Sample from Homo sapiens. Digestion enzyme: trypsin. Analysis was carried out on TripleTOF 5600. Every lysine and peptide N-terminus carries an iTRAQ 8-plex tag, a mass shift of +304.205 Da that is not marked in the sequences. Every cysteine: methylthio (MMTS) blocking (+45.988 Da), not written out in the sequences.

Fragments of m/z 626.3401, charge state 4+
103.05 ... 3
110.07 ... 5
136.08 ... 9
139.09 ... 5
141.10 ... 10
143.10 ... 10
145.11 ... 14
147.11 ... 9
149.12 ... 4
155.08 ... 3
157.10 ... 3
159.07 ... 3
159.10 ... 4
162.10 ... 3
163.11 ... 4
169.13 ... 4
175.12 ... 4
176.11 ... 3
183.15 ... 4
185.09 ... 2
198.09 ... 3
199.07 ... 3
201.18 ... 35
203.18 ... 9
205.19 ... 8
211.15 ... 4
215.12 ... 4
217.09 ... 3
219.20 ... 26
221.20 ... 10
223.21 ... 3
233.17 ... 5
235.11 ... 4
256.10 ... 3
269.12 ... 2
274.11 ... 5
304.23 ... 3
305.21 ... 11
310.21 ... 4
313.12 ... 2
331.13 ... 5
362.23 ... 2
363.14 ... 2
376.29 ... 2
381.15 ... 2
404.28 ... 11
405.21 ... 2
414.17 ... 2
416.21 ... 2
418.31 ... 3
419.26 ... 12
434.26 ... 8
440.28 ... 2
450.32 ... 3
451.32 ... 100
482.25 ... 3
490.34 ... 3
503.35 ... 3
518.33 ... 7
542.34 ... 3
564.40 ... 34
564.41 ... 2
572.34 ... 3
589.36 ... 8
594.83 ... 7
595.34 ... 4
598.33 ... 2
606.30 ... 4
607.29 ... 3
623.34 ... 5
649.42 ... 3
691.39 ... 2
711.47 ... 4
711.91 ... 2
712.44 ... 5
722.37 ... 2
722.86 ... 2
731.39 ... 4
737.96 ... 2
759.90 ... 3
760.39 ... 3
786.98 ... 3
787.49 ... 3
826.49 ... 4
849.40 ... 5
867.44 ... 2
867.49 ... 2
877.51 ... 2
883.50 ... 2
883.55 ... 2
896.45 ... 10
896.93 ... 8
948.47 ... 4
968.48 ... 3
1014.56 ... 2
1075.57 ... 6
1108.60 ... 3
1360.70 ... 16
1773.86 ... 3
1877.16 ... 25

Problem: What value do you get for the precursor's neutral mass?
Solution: Mass (neutral) 2501.331 Da, computed as (m/z − 1.00728) × 4.

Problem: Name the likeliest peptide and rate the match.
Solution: EGDREALLGDTGTGDFLK
Probability correct: 0.99

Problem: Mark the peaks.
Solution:
| m/z | ion |
|---|---|
| 305.21 | intact tag |
| 331.13 | int GDTG |
| 434.26 | b1 |
| 451.32 | y1 |
| 564.40 | y2 |
| 594.83 | b8^2 |
| 606.30 | b3 |
| 623.34 | b9^2 |
| 711.47 | y3 |
| 722.37 | b11-18^2 |
| 722.86 | b11-17^2 |
| 731.39 | b11^2 |
| 826.49 | y4 |
| 883.50 | y5 |
| 896.45 | b15^2 |
| 1075.57 | b7 |
| 1360.70 | b10 |
| 1773.86 | b15-18 |